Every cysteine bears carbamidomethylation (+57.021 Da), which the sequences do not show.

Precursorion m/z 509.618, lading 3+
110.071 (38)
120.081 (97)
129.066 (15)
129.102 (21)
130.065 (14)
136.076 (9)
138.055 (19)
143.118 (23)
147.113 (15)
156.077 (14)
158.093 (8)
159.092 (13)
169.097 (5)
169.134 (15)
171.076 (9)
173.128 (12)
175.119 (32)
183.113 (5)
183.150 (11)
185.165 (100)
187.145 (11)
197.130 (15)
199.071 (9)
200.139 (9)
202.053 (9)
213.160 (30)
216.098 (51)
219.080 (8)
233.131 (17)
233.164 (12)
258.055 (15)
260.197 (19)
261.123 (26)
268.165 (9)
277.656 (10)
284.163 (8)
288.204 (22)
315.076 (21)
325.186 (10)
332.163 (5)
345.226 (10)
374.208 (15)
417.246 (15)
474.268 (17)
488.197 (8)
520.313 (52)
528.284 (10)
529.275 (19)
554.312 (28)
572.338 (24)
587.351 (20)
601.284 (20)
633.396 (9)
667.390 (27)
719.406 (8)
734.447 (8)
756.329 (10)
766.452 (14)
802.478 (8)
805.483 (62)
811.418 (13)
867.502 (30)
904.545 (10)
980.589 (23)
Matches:
* TNIAM[Oxidation]LTVLHEIR: near certain, 99%
Modifications: oxidation on M5 | Calculated monoisotopic mass: 1525.8286 Da | Backbone bonds with an ion: 9 of 12 | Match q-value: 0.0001 | Organism: Homo sapiens | Measured neutral mass: 1525.832 Da | Residues the ladder does not order: T1-N2, I3-M5
Peaks accounted for:
110.071 (38) <immonium H>
120.081 (97) <unassigned>
129.066 (15) <unassigned>
129.102 (21) <unassigned>
130.065 (14) <unassigned>
136.076 (9) <unassigned>
138.055 (19) <unassigned>
143.118 (23) <unassigned>
147.113 (15) <unassigned>
156.077 (14) <unassigned>
158.093 (8) <y1-NH3>
159.092 (13) <unassigned>
169.097 (5) <unassigned>
169.134 (15) <unassigned>
171.076 (9) <unassigned>
173.128 (12) <unassigned>
175.119 (32) <y1>
183.113 (5) <unassigned>
183.150 (11) <unassigned>
185.165 (100) <unassigned>
187.145 (11) <unassigned>
197.130 (15) <unassigned>
199.071 (9) <b2-NH3>
200.139 (9) <unassigned>
202.053 (9) <unassigned>
213.160 (30) <unassigned>
216.098 (51) <b2>
219.080 (8) <unassigned>
233.131 (17) <unassigned>
233.164 (12) <unassigned>
258.055 (15) <unassigned>
260.197 (19) <unassigned>
261.123 (26) <unassigned>
268.165 (9) <unassigned>
277.656 (10) <y4 2+>
284.163 (8) <unassigned>
288.204 (22) <y2>
315.076 (21) <unassigned>
325.186 (10) <unassigned>
332.163 (5) <internal IAM[Oxidation]>
345.226 (10) <unassigned>
374.208 (15) <unassigned>
417.246 (15) <y3>
474.268 (17) <unassigned>
488.197 (8) <unassigned>
520.313 (52) <unassigned>
528.284 (10) <unassigned>
529.275 (19) <unassigned>
554.312 (28) <unassigned>
572.338 (24) <unassigned>
587.351 (20) <unassigned>
601.284 (20) <unassigned>
633.396 (9) <unassigned>
667.390 (27) <y5>
719.406 (8) <unassigned>
734.447 (8) <unassigned>
756.329 (10) <unassigned>
766.452 (14) <y6>
802.478 (8) <unassigned>
805.483 (62) <unassigned>
811.418 (13) <unassigned>
867.502 (30) <y7>
904.545 (10) <unassigned>
980.589 (23) <y8>

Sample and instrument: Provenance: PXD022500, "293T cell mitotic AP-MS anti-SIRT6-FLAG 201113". Sample species: Homo sapiens. Conditions of this sample: strain: HEK293T; material: cells; treatment: paclitaxel (mitotic arrest); time: mitosis; medium: DMEM with 10% fetal bovine serum; extract: anti-FLAG immunoprecipitation, in-gel digest. Digestion protease: trypsin. Acquired on Q Exactive HF with HCD.